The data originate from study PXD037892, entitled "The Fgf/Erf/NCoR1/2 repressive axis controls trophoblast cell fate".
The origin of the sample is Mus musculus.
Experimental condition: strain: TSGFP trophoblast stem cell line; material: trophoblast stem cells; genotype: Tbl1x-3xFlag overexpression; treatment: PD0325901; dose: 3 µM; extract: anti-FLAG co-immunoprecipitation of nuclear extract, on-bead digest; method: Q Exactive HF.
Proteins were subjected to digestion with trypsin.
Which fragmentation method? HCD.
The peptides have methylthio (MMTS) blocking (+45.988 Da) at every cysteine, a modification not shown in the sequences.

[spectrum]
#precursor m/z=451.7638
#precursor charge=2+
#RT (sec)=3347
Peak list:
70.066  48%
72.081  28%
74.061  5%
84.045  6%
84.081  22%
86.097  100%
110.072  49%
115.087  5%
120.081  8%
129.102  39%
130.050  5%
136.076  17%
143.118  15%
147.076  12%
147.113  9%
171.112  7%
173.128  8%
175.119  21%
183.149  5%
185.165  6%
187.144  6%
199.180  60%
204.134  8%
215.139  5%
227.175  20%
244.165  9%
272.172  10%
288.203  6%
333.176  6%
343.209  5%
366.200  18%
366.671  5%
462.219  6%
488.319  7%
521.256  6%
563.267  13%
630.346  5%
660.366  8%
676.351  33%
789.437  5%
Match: IILTEEGK 0.50 or LLLTEEGK 0.50
These differ only by I and L, which have the same mass.
Ion assignments under the best match: 74.061 Imm-T | 84.045 Imm-E-H2O | 84.081 Imm-K-NH3 | 86.097 Imm-L/I | 129.102 y1-H2O | 147.113 y1 | 199.180 a2 | 204.134 y2 | 227.175 b2 | 333.176 y3 | 462.219 y4 | 563.267 y5 | 676.351 y6 | 789.437 y7